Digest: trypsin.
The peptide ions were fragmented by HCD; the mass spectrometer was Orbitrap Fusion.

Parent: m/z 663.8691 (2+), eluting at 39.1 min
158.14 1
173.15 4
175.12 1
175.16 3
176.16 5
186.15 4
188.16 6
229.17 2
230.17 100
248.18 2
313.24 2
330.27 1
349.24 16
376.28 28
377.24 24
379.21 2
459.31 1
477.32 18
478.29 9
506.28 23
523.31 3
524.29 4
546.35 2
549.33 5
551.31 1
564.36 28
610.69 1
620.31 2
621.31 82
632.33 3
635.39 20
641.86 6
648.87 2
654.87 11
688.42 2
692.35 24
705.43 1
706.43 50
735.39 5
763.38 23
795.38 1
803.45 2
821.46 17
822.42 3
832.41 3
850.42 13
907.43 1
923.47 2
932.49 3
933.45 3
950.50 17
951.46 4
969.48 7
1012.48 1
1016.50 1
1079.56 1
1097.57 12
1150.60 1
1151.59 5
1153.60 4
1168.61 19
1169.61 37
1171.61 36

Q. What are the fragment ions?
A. y1 +K(tmt) (376.28), y2 +T (477.32), y3 +S (564.36), y4 +A (635.39), y5 +A (706.43), y6 +D (821.46), y7 +E (950.50), b1 +(tmt)-F (377.24), b2 +E (506.28), b3 +D (621.31), b4 +A (692.35), b5 +A (763.38), b6 +S (850.42), b7 +T (951.46), y2-H2O (459.31), y3-H2O (546.35), y5-H2O (688.42), y6-H2O (803.45), y7-H2O (932.49), b6-H2O (832.41), b7-H2O (933.45), a1 (349.24), a2 (478.29), a5 (735.39), a6 (822.42), a7 (923.47), precursor-H2O(2+) (654.87), whole tag (230.17)

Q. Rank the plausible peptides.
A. (tmt)-FEDAASTK(tmt) - 0.99

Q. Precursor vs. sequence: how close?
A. That is an error of +0.3 ppm, since the calculated m/z is 663.8689.